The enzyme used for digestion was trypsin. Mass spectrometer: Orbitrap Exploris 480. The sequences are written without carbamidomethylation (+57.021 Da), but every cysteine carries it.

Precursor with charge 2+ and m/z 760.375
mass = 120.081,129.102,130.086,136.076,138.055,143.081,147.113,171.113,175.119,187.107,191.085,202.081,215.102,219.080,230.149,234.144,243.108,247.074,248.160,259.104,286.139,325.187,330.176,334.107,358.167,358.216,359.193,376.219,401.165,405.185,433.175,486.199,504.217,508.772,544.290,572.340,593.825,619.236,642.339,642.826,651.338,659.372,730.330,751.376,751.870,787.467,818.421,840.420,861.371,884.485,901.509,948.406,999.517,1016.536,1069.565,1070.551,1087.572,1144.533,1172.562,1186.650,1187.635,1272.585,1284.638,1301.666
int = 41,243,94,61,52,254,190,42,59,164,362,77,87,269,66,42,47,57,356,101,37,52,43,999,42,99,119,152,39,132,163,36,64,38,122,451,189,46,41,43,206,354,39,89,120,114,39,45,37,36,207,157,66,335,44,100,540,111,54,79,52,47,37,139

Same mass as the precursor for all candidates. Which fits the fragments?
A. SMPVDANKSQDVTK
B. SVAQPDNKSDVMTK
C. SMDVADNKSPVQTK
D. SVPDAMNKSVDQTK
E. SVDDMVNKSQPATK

The answer is C.

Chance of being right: 99%
Annotated peaks: y1 147.113 | y2 248.160 | y3 376.219 | y5 572.340 | y6 659.372 | y7 787.467 | y8 901.509 | y9 1016.536 | y9^2+ 508.772 | y10 1087.572 | y10^2+ 544.290 | y11 1186.650 | y11^2+ 593.825 | y12 1301.666 | y12^2+ 651.338 | b2 219.080 | b3 334.107 | b4 433.175 | b5 504.217 | b6 619.236 | b8 861.371 | b9 948.406 | b11 1144.533 | b12 1272.585 | y1-18 129.102 | y1-17 130.086 | y2-18 230.149 | y3-17 359.193 | y6-17 642.339 | y8-17 884.485 | y9-17 999.517 | y10-18 1069.565 | y10-17 1070.551 | y12-17 1284.638 | y12-17^2+ 642.826 | b5-18 486.199 | a2 191.085 | precursor-18^2+ 751.376 | internal-VA 171.113 | internal-DV-28 187.107 | internal-DV 215.102 | internal-MD 247.074 | internal-DVA 286.139 | internal-PVQ 325.187 | internal-NKS 330.176 | internal-DVAD 401.165